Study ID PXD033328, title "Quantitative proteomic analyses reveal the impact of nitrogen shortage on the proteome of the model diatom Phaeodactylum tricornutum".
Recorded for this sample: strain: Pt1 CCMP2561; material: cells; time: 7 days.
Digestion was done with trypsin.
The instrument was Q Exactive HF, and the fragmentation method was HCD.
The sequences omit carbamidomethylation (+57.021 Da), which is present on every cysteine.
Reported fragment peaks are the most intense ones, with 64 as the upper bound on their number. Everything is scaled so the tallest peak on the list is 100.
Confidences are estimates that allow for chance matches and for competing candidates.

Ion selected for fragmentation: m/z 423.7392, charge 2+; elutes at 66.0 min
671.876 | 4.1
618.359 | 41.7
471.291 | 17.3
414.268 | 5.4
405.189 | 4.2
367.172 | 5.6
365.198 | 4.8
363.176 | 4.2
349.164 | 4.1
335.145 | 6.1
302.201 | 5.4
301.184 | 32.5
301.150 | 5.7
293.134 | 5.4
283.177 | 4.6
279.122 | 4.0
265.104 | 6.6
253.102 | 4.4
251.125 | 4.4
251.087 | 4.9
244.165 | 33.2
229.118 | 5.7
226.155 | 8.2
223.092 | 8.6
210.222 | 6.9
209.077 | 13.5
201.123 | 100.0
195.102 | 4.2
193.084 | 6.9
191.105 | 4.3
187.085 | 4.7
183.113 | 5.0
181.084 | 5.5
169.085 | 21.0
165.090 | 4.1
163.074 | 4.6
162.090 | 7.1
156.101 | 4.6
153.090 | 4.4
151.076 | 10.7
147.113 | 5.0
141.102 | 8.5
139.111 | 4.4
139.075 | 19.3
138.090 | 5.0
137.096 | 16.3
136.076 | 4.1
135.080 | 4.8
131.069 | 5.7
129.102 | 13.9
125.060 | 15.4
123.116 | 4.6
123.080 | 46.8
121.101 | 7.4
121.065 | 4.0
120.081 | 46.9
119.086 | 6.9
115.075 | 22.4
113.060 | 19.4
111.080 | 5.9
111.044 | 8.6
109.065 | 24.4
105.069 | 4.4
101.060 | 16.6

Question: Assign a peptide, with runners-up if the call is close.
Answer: DLFGIGPK
Conf.: 0.99
Runners-up: none

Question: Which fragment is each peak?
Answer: 147.11 y1, 244.17 y2, 301.18 y3, 414.27 y4, 471.29 y5, 618.36 y6, 229.12 b2, 129.10 y1-H2O, 226.16 y2-H2O, 283.18 y3-H2O, 201.12 a2, 120.08 immonium F